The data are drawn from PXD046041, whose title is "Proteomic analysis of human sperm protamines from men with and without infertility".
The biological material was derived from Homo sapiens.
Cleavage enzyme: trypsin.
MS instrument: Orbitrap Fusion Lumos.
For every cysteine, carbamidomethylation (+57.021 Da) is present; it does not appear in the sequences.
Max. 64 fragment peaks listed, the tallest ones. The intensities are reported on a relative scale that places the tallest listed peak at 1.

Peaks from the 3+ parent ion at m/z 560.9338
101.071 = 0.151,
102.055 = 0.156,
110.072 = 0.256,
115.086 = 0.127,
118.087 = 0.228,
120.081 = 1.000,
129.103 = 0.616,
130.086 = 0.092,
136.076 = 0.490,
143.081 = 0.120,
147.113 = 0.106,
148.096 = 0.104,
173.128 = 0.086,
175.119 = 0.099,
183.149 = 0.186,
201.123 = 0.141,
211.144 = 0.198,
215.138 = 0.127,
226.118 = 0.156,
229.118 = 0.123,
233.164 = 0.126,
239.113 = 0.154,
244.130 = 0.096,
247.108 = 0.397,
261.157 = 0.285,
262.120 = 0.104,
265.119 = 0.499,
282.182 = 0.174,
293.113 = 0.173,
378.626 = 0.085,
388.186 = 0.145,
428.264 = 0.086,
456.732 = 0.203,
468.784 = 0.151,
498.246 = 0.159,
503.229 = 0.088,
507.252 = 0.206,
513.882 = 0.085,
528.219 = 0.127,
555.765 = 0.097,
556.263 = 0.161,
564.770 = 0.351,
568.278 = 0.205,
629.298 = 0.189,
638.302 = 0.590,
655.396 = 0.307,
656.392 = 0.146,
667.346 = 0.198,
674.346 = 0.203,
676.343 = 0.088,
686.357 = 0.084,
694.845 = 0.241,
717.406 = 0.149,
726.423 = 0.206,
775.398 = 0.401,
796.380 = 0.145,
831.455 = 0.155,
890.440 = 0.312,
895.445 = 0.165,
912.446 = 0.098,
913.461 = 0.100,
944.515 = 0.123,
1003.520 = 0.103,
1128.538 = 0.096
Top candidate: EYLFDTHTLGNENK [firm, 99%]
Theoretical neutral mass: 1679.7791 Da
Matched intensity: 56%
Bond coverage: 9 of 13
Protein's organism: Homo sapiens
Residues the ladder does not order: E1-Y2, L9-E12
Identified fragments:
101.071 = 0.151 <unassigned>,
102.055 = 0.156 <a_1>,
110.072 = 0.256 <imm. H>,
115.086 = 0.127 <unassigned>,
118.087 = 0.228 <unassigned>,
120.081 = 1.000 <imm. F>,
129.103 = 0.616 <y_1-H2O>,
130.086 = 0.092 <y_1-NH3>,
136.076 = 0.490 <imm. Y>,
143.081 = 0.120 <unassigned>,
147.113 = 0.106 <y_1>,
148.096 = 0.104 <unassigned>,
173.128 = 0.086 <unassigned>,
175.119 = 0.099 <unassigned>,
183.149 = 0.186 <unassigned>,
201.123 = 0.141 <unassigned>,
211.144 = 0.198 <unassigned>,
215.138 = 0.127 <int(TL)>,
226.118 = 0.156 <unassigned>,
229.118 = 0.123 <unassigned>,
233.164 = 0.126 <unassigned>,
239.113 = 0.154 <int(TH)>,
244.130 = 0.096 <y_2-NH3>,
247.108 = 0.397 <unassigned>,
261.157 = 0.285 <y_2>,
262.120 = 0.104 <unassigned>,
265.119 = 0.499 <a_2>,
282.182 = 0.174 <unassigned>,
293.113 = 0.173 <b_2>,
378.626 = 0.085 <unassigned>,
388.186 = 0.145 <b_3-H2O>,
428.264 = 0.086 <unassigned>,
456.732 = 0.203 <y_8²⁺>,
468.784 = 0.151 <unassigned>,
498.246 = 0.159 <y_9-H2O²⁺>,
503.229 = 0.088 <unassigned>,
507.252 = 0.206 <y_9²⁺>,
513.882 = 0.085 <unassigned>,
528.219 = 0.127 <unassigned>,
555.765 = 0.097 <y_10-H2O²⁺>,
556.263 = 0.161 <y_10-NH3²⁺>,
564.770 = 0.351 <y_10²⁺>,
568.278 = 0.205 <unassigned>,
629.298 = 0.189 <y_11-H2O²⁺>,
638.302 = 0.590 <y_11²⁺>,
655.396 = 0.307 <unassigned>,
656.392 = 0.146 <unassigned>,
667.346 = 0.198 <unassigned>,
674.346 = 0.203 <y_6>,
676.343 = 0.088 <unassigned>,
686.357 = 0.084 <unassigned>,
694.845 = 0.241 <y_12²⁺>,
717.406 = 0.149 <unassigned>,
726.423 = 0.206 <unassigned>,
775.398 = 0.401 <y_7>,
796.380 = 0.145 <unassigned>,
831.455 = 0.155 <unassigned>,
890.440 = 0.312 <unassigned>,
895.445 = 0.165 <unassigned>,
912.446 = 0.098 <y_8>,
913.461 = 0.100 <unassigned>,
944.515 = 0.123 <unassigned>,
1003.520 = 0.103 <unassigned>,
1128.538 = 0.096 <y_10>